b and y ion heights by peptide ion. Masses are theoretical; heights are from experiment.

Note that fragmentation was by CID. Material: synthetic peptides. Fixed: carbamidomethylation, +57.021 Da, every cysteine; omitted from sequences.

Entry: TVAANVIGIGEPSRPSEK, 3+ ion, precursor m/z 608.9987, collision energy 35
	182.097=1 "y3^2"
	201.123=4 "b2"
	272.160=1 "b3"
	276.155=1 "y2"
	308.674=1 "y5^2"
	343.198=1 "b4"
	352.190=1 "y6^2"
	363.187=1 "y3"
	400.717=1 "y7^2"
	457.241=1 "b5"
	460.240=1 "y4"
	465.238=1 "y8^2"
	493.749=1 "y9^2"
	550.291=1 "y10^2"
	556.309=1 "b6"
	578.801=2 "y11^2"
	616.341=1 "y5"
	635.344=6 "y12^2"
	669.393=1 "b7"
	683.378=1 "b14^2"
	684.878=2 "y13^2"
	703.373=1 "y6"
	726.414=1 "b8"
	741.899=5 "y14^2"
	775.420=1 "b16^2"
	777.418=8 "y15^2"
	800.426=1 "y7"
	812.936=100 "y16^2"
	839.499=1 "b9"
	862.471=1 "y17^2"
	896.520=1 "b10"
	929.469=1 "y8"
	986.490=1 "y9"
	1025.563=1 "b11"
	1099.574=1 "y10"
	1156.596=1 "y11"
	1209.647=1 "b13"
	1269.680=1 "y12"
	1365.749=1 "b14"

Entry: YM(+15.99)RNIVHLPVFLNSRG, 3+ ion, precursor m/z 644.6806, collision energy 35
	217.111=1 "y4^2"
	232.140=1 "y2"
	291.129=1 "b4^2"
	311.106=1 "b2"
	319.172=1 "y3"
	347.188=1 "y6^2"
	347.671=1 "b5^2"
	397.205=2 "b6^2"
	433.215=10 "y4"
	445.248=23 "y8^2"
	465.734=34 "b7^2"
	467.207=3 "b3"
	501.790=8 "y9^2"
	522.276=67 "b8^2"
	546.299=9 "y5"
	570.320=22 "y10^2"
	581.250=8 "b4"
	620.337=18 "b10^2"
	676.396=2 "y12^2"
	693.368=22 "y6"
	694.334=10 "b5"
	733.417=2 "y13^2"
	750.413=3 "b12^2"
	792.436=8 "y7"
	793.403=11 "b6"
	807.435=3 "b13^2"
	811.468=2 "y14^2"
	889.489=100 "y8"
	929.001=1 "b15^2"
	930.461=7 "b7"
	1002.573=8 "y9"
	1043.546=15 "b8"
	1139.632=3 "y10"
	1140.598=1 "b9"
	1386.735=1 "b11"

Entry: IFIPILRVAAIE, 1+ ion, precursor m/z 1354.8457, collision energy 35
	403.219=1 "y4"
	471.297=2 "b4"
	502.287=1 "y5"
	584.381=4 "b5"
	658.388=2 "y6"
	697.465=2 "b6"
	771.472=4 "y7"
	853.566=16 "b7"
	884.556=2 "y8"
	952.634=4 "b8"
	981.609=14 "y9"
	1023.671=7 "b9"
	1094.693=53 "y10"
	1094.708=53 "b10"
	1207.792=100 "b11"
	1241.762=3 "y11"

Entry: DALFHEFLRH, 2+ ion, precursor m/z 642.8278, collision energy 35
	187.071=4 "b2"
	300.155=26 "b3"
	312.178=15 "y2"
	351.190=9 "y5^2"
	357.166=1 "b6^2"
	419.720=44 "y6^2"
	425.262=16 "y3"
	447.224=7 "b4"
	487.243=3 "b8^2"
	493.254=65 "y7^2"
	549.796=39 "y8^2"
	565.293=52 "b9^2"
	572.330=49 "y4"
	584.283=32 "b5"
	585.314=86 "y9^2"
	701.373=87 "y5"
	713.325=29 "b6"
	838.432=100 "y6"
	860.394=15 "b7"
	973.478=21 "b8"
	985.500=33 "y7"
	1098.584=2 "y8"
	1129.579=73 "b9"
	1169.621=1 "y9"

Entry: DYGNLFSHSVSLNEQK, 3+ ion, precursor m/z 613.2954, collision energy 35
	275.171=1 "y2"
	279.098=8 "b2"
	316.174=1 "y5^2"
	336.119=1 "b3"
	359.690=5 "y6^2"
	404.214=1 "y3"
	409.224=1 "y7^2"
	450.162=4 "b4"
	467.706=1 "b8^2"
	511.222=3 "b9^2"
	518.257=11 "y4"
	521.270=19 "y9^2"
	560.757=30 "b10^2"
	563.246=9 "b5"
	564.786=7 "y10^2"
	604.273=28 "b11^2"
	631.341=7 "y5"
	638.320=20 "y11^2"
	660.815=1 "b12^2"
	694.862=11 "y12^2"
	710.314=2 "b6"
	718.373=70 "y6"
	751.884=7 "y13^2"
	780.394=100 "y14^2"
	782.357=5 "b14^2"
	797.346=1 "b7"
	817.441=2 "y7"
	846.387=5 "b15^2"
	904.473=1 "y8"
	934.405=1 "b8"
	1021.437=2 "b9"
	1041.532=17 "y9"
	1120.506=4 "b10"
	1207.538=1 "b11"
	1320.622=1 "b12"

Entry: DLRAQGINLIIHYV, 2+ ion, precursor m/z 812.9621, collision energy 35
	281.150=2 "y2"
	385.219=1 "b3"
	418.208=17 "y3"
	434.735=1 "b8^2"
	456.257=1 "b4"
	491.277=8 "b9^2"
	492.797=1 "y8^2"
	531.293=10 "y4"
	547.819=9 "b10^2"
	584.315=3 "b5"
	585.338=2 "y10^2"
	604.362=5 "b11^2"
	641.337=3 "b6"
	644.377=2 "y5"
	672.891=89 "b12^2"
	754.421=100 "b7"
	754.423=100 "b13^2"
	755.449=84 "y13^2"
	757.461=3 "y6"
	868.464=3 "b8"
	871.504=3 "y7"
	981.548=9 "b9"
	984.588=2 "y8"
	1041.609=2 "y9"
	1094.632=31 "b10"
	1169.668=1 "y10"
	1207.716=55 "b11"
	1240.705=2 "y11"
	1344.775=2 "b12"
	1396.806=1 "y12"

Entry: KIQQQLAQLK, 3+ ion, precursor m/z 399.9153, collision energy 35
	147.113=3 "y1"
	194.631=1 "y3^2"
	230.150=4 "y4^2"
	242.186=6 "b2"
	249.655=5 "b4^2"
	260.197=3 "y2"
	286.692=7 "y5^2"
	313.685=34 "b5^2"
	350.721=9 "y6^2"
	370.227=44 "b6^2"
	370.245=44 "b3"
	388.255=46 "y3"
	405.745=13 "b7^2"
	414.751=17 "y7^2"
	459.293=100 "y4"
	469.775=9 "b8^2"
	478.780=7 "y8^2"
	498.303=11 "b4"
	526.317=5 "b9^2"
	535.322=7 "y9^2"
	572.377=40 "y5"
	626.362=33 "b5"
	700.435=2 "y6"
	739.446=2 "b6"
	810.483=1 "b7"
	828.494=1 "y7"
	938.542=1 "b8"
	956.552=1 "y8"

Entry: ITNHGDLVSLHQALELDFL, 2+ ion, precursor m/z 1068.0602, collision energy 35
	329.182=1 "b3"
	394.197=1 "y3"
	466.241=3 "b4"
	469.241=1 "b9^2"
	507.281=1 "y4"
	523.262=1 "b5"
	543.285=1 "y9^2"
	594.312=1 "b11^2"
	599.827=1 "y10^2"
	636.324=2 "y5"
	638.289=8 "b6"
	643.343=1 "y11^2"
	658.341=5 "b12^2"
	692.877=2 "y12^2"
	693.860=10 "b13^2"
	749.408=3 "y6"
	749.419=3 "y13^2"
	750.402=11 "b14^2"
	751.373=6 "b7"
	814.923=43 "b15^2"
	820.445=1 "y7"
	850.442=21 "b8"
	871.465=27 "b16^2"
	903.973=3 "y16^2"
	928.979=100 "b17^2"
	937.474=5 "b9"
	948.504=4 "y8"
	960.994=3 "y17^2"
	1002.513=57 "b18^2"
	1011.518=4 "y18^2"
	1050.558=15 "b10"
	1085.563=11 "y9"
	1187.617=14 "b11"
	1198.647=3 "y10"
	1285.679=18 "y11"
	1315.675=13 "b12"
	1384.747=4 "y12"
	1386.712=11 "b13"
	1497.831=6 "y13"
	1499.797=16 "b14"
	1612.858=1 "y14"
	1628.839=6 "b15"
	1669.880=5 "y15"
	1741.923=1 "b16"
	1806.938=1 "y16"
	1856.950=1 "b17"
	1920.981=1 "y17"

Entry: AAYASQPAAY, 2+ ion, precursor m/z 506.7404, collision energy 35
	143.081=1 "b2"
	182.081=20 "y1"
	253.118=5 "y2"
	306.145=3 "b3"
	324.155=1 "y3"
	377.182=8 "b4"
	421.208=100 "y4"
	464.214=9 "b5"
	549.267=10 "y5"
	592.273=94 "b6"
	636.299=8 "y6"
	689.325=1 "b7"
	707.336=3 "y7"
	760.362=8 "b8"
	831.400=34 "b9"
	870.399=1 "y8"

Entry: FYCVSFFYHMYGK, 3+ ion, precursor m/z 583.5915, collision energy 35
	184.102=1 "y3^2"
	204.134=1 "y2"
	311.139=8 "b2"
	318.152=1 "y5^2"
	367.198=5 "y3"
	399.684=13 "y6^2"
	471.170=13 "b3"
	473.218=4 "y7^2"
	498.238=6 "y4"
	546.752=8 "y8^2"
	570.238=5 "b4"
	590.268=56 "y9^2"
	626.268=3 "b9^2"
	635.297=6 "y5"
	639.802=31 "y10^2"
	657.270=3 "b5"
	691.788=2 "b10^2"
	719.818=100 "y11^2"
	773.320=1 "b11^2"
	798.360=6 "y6"
	801.349=24 "y12^2"
	801.831=24 "b12^2"
	804.339=2 "b6"
	945.429=5 "y7"
	951.407=1 "b7"
	1092.497=1 "y8"
	1114.470=1 "b8"
	1179.529=4 "y9"
	1278.598=1 "y10"
	1382.570=1 "b10"

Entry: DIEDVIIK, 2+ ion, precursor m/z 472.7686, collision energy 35
	147.113=3 "y1"
	229.118=29 "b2"
	260.197=8 "y2"
	358.713=5 "y6^2"
	373.281=1 "y3"
	415.255=2 "y7^2"
	472.349=1 "y4"
	473.188=1 "b4"
	572.256=1 "b5"
	587.376=4 "y5"
	685.340=5 "b6"
	716.419=100 "y6"
	798.424=4 "b7"
	829.503=1 "y7"